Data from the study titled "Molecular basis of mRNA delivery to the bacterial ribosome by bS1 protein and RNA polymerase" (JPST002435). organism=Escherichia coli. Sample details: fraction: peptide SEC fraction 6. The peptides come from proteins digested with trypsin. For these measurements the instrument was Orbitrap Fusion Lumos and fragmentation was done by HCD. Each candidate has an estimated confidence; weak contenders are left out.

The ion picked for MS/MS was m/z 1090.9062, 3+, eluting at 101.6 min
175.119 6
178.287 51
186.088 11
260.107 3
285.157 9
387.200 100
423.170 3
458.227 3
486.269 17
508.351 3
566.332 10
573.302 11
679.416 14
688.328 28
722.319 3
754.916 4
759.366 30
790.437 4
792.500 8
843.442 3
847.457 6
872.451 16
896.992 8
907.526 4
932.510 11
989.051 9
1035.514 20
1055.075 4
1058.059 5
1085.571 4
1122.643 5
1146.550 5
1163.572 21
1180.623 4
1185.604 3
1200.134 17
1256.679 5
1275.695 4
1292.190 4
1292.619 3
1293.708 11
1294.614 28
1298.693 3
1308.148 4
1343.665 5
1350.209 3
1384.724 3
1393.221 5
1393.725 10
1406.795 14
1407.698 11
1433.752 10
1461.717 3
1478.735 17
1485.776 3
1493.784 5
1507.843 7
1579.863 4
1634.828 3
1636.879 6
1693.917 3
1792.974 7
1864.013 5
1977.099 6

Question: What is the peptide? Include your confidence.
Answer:
- GQVPALLLDDGTLLTEGVAIMQYLADSVPDR: high

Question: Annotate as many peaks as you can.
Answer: 175.119 is y1 | 186.088 is b2 | 260.107 is MQ internal | 285.157 is b3 | 387.200 is y3 | 423.170 is MQY internal | 486.269 is y4 | 508.351 is PALLL internal | 566.332 is b6 | 573.302 is y5 | 679.416 is b7 | 688.328 is y6 | 759.366 is y7 | 792.500 is b8 | 872.451 is y8 | 907.526 is b9 | 1035.514 is y9 | 1146.550 is y10-NH3 | 1163.572 is y10 | 1180.623 is b12 | 1275.695 is b13-H2O | 1293.708 is b13 | 1294.614 is y11 | 1406.795 is b14 | 1407.698 is y12 | 1461.717 is y13-NH3 | 1478.735 is y13 | 1493.784 is y28^2+ | 1507.843 is b15 | 1634.828 is y15 | 1636.879 is b16 | 1693.917 is b17 | 1792.974 is b18 | 1864.013 is b19 | 1977.099 is b20

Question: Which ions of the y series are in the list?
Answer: y1, y3, y4, y5, y6, y7, y8, y9, y10, y11, y12, y13, y15 and y28.

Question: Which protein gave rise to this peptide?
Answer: Glutathione S-transferase GstA (gstA, P0A9D3), residues 50 to 80.

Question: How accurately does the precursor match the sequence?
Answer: Referenced to the computed m/z of 1090.9024, the error is +3.5 ppm.